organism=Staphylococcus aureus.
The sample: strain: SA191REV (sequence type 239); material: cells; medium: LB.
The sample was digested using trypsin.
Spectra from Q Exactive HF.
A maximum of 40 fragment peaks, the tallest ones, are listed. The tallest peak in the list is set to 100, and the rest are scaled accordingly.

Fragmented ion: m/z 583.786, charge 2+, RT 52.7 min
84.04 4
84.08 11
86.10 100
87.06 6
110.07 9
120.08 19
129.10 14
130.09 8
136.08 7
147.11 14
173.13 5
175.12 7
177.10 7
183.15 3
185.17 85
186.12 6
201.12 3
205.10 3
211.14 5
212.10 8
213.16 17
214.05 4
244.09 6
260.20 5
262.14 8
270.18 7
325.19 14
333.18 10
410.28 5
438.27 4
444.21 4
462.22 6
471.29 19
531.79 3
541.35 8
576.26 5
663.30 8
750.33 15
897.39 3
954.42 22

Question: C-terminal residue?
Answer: Lysine [K].

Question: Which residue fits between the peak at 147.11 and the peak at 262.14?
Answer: Subtraction gives 115.03, which matches the residue mass of aspartate (D) (115.03).

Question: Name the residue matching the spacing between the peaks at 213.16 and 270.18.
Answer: Subtraction gives 57.02, which matches the residue mass of glycine (G) (57.02).

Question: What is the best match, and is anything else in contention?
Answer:
1. VIGFSSNEADK | 99%

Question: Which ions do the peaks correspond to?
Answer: y1 (147.11), y2 (262.14), y3 (333.18), y4 (462.22), y5 (576.26), y6 (663.30), y7 (750.33), y8 (897.39), y9 (954.42), b2 (213.16), b3 (270.18), y1-H2O (129.10), y1-NH3 (130.09), y4-H2O (444.21), a2 (185.17), GF-CO internal (177.10), GF internal (205.10), NE internal (244.09), immonium E-H2O (84.04), immonium K-NH3 (84.08), immonium L/I (86.10), immonium N (87.06), immonium F (120.08)

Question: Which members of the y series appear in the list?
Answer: y1, y2, y3, y4, y5, y6, y7, y8 and y9.

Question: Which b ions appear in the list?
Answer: b2 and b3.